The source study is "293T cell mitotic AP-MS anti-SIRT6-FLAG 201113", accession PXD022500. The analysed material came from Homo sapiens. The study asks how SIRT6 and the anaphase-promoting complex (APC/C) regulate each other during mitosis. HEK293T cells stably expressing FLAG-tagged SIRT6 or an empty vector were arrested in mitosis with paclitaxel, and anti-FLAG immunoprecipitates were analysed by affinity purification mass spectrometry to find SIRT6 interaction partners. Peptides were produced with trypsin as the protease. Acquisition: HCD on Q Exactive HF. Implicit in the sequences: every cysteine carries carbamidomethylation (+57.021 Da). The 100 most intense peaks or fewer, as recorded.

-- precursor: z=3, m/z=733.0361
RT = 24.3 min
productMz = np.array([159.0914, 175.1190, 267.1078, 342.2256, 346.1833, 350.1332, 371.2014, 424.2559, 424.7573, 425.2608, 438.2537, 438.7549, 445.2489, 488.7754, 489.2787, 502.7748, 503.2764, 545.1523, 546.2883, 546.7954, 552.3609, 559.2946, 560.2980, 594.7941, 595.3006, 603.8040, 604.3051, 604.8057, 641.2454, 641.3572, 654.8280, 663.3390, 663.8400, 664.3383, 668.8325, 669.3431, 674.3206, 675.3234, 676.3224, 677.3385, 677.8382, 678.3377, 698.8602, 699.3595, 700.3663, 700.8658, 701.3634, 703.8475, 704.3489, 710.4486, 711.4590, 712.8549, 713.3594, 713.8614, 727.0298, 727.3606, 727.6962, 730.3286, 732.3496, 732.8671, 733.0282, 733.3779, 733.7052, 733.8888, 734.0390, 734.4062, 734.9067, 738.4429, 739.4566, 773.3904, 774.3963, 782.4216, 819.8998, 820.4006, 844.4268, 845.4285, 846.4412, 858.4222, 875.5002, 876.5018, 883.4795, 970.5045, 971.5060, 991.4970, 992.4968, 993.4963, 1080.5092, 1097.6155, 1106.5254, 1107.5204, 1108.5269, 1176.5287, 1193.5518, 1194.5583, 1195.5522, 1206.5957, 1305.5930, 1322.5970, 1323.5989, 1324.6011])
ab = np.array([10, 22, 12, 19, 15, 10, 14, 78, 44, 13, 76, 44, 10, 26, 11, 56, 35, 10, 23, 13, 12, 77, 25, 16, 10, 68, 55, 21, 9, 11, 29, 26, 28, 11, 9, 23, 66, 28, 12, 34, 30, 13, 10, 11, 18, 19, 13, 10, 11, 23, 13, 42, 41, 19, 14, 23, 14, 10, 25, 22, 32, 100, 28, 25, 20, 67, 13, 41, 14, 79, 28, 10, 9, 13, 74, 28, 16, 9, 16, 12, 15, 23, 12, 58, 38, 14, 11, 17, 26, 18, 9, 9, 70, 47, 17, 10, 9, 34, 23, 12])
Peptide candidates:
* GKRPLWHESDFAVDNVGNR 99%
Modifications: none
Calculated mass: 2196.0824 Da
Error: +1.8 ppm
Bond coverage: 14 of 18
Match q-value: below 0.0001
Protein match: G patch domain-containing protein 2 (GPATCH2, Q9NW75)
Neutral mass: 2196.086 Da
Assignments:
Imm-W: 159.0914
y1: 175.1190
internal-HE: 267.1078
b3: 342.2256
y3: 346.1833
internal-SDF: 350.1332
b7++: 438.2537
b7++ M+1: 438.7549
y4: 445.2489
b8++: 502.7748
b8++ M+1: 503.2764
b9++: 546.2883
b5: 552.3609
y5: 559.2946
y5 M+1: 560.2980
b10-H2O++: 594.7941
b10-H2O++ M+1: 595.3006
b10++: 603.8040
b10++ M+1: 604.3051
b10++ M+2: 604.8057
y6: 674.3206
y6 M+1: 675.3234
y6 M+2: 676.3224
b11++: 677.3385
b11++ M+1: 677.8382
b11++ M+2: 678.3377
b12-H2O++: 703.8475
b12-NH3++: 704.3489
a6: 710.4486
b12++: 712.8549
b12++ M+1: 713.3594
b12++ M+2: 713.8614
precursor-H2O+++: 727.0298
precursor-NH3+++: 727.3606
precursor-NH3+++ M+1: 727.6962
y13++: 730.3286
b6: 738.4429
y7: 773.3904
y7 M+1: 774.3963
b14++: 819.8998
b14++ M+1: 820.4006
y8: 844.4268
y8 M+1: 845.4285
b7: 875.5002
b7 M+1: 876.5018
y9: 991.4970
y9 M+1: 992.4968
y9 M+2: 993.4963
y10: 1106.5254
y10 M+1: 1107.5204
y10 M+2: 1108.5269
y11-NH3: 1176.5287
y11: 1193.5518
y11 M+1: 1194.5583
y11 M+2: 1195.5522
b10: 1206.5957
y12: 1322.5970
y12 M+1: 1323.5989
y12 M+2: 1324.6011